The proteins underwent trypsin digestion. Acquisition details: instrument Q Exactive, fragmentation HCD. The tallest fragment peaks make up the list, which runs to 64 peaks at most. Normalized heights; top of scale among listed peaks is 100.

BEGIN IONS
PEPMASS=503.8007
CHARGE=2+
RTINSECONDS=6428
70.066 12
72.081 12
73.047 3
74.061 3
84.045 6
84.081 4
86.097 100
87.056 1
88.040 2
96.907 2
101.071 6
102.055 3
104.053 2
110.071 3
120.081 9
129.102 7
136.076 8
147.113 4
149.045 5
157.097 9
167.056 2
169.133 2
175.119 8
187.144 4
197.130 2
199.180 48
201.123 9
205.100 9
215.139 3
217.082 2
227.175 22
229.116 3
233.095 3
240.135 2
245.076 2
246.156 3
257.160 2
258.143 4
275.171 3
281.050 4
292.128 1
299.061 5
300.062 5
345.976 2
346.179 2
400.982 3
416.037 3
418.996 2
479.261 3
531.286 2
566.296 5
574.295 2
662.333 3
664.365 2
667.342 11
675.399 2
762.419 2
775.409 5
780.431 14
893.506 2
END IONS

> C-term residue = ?
Lysine [K].

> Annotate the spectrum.
* 147.113 = y1
* 275.171 = y2
* 479.261 = y4
* 240.135 = y4²⁺
* 566.296 = y5
* 667.342 = y6
* 780.431 = y7
* 893.506 = y8
* 227.175 = b2
* 129.102 = y1-H2O
* 257.160 = y2-H2O
* 258.143 = y2-NH3
* 762.419 = y7-H2O
* 199.180 = a2
* 187.144 = int(LT-CO)
* 197.130 = int(LT-H2O)
* 215.139 = int(LT)
* 292.128 = int(SGF)
* 74.061 = imm. T
* 84.045 = imm. Q-NH3
* 84.081 = imm. K-NH3
* 86.097 = imm. L/I
* 101.071 = imm. Q
* 120.081 = imm. F

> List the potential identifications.
1. ILLTSGFQK [confident]

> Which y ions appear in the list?
y1, y2, y4, y5, y6, y7 and y8.

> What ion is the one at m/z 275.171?
The ion observed at m/z 275.171 is y2. It represents the last 2 residues (QK), charge 1+.

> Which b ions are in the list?
b2.